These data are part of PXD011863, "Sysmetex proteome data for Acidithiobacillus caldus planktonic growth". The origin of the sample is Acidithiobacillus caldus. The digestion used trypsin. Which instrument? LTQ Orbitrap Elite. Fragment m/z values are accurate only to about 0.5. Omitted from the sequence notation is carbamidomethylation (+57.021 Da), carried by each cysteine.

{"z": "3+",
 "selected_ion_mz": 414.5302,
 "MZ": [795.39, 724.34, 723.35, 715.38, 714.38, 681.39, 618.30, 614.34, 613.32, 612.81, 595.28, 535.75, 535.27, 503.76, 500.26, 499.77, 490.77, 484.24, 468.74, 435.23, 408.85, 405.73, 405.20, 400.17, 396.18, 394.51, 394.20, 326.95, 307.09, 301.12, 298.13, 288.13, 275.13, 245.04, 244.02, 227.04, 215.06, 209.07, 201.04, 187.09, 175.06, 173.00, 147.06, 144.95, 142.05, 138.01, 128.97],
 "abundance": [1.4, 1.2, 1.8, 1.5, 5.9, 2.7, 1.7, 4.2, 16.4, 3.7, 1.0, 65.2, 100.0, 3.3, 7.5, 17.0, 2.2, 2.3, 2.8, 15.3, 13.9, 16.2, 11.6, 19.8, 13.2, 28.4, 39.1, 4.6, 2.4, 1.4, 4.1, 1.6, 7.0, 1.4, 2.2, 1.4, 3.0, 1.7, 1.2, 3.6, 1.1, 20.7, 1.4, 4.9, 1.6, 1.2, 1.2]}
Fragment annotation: {"275.13": "y2", "400.17": "y7²⁺", "435.23": "y8²⁺", "499.77": "y9²⁺", "535.27": "y10²⁺", "173.00": "b1", "244.02": "b2", "326.95": "b6²⁺", "484.24": "b9²⁺", "490.77": "y9-H2O²⁺", "144.95": "a1", "408.85": "parent-H2O³⁺"}
Suggested sequence: (carb)-EAEAHAAEDKK
Estimated probability: 0.85
Mods: carbamylation on the N-terminus
Calculated mass: 1240.5684 Da
Mass error: +0.3 ppm
Bonds covered: 6 of 10
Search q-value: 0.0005
Protein: Chaperone protein DnaK (dnaK, A0A1E7YMD0)
Residues: 518-528
Observed mass: 1240.569 Da